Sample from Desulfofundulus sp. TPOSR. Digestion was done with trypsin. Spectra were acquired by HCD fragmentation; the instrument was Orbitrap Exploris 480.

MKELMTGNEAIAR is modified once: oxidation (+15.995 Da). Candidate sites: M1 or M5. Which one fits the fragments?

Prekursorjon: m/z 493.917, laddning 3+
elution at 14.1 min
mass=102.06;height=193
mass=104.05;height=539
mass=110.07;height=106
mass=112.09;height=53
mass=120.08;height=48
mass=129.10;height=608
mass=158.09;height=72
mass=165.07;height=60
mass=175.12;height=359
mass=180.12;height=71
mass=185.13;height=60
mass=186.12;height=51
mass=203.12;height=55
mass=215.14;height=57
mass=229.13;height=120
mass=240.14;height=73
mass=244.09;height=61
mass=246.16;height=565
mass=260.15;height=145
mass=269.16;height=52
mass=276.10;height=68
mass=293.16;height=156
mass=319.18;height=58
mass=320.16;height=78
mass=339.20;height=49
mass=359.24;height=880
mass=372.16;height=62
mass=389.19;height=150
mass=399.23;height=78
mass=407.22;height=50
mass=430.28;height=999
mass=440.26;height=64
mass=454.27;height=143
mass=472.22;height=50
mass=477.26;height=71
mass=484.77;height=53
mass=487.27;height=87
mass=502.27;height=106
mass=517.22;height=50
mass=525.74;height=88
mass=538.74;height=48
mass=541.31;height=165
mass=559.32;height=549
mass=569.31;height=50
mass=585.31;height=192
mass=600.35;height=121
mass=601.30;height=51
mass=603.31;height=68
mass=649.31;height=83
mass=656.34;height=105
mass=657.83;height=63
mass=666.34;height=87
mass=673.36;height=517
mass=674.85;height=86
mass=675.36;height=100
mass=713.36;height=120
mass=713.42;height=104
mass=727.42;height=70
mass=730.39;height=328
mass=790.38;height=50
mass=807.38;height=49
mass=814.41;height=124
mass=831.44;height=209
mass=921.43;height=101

The signal assigned to b_2 at 260.15, b_3 at 389.19 and b_4 at 502.27 is compatible with M5 and not with M1. It is on M5, making the peptide MKELM(+15.99)TGNEAIAR.

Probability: 99%
Labelled peaks:
175.12: y_1
246.16: y_2
359.24: y_3
180.12: y_3++
430.28: y_4
559.32: y_5
673.36: y_6
730.39: y_7
831.44: y_8
674.85: y_12++
260.15: b_2
389.19: b_3
502.27: b_4
649.31: b_5
807.38: b_7
921.43: b_8
525.74: b_9++
158.09: y_1-NH3
229.13: y_2-NH3
541.31: y_5-H2O
656.34: y_6-NH3
713.36: y_7-NH3
814.41: y_8-NH3
407.22: y_8-H2O++
666.34: y_12-NH3++
372.16: b_3-NH3
585.31: b_5-CH4SO
517.22: b_9-NH3++
185.13: internal AI
244.09: internal NE
102.06: immonium E
104.05: immonium M
112.09: immonium R-NH3
675.36: y_12++ 13C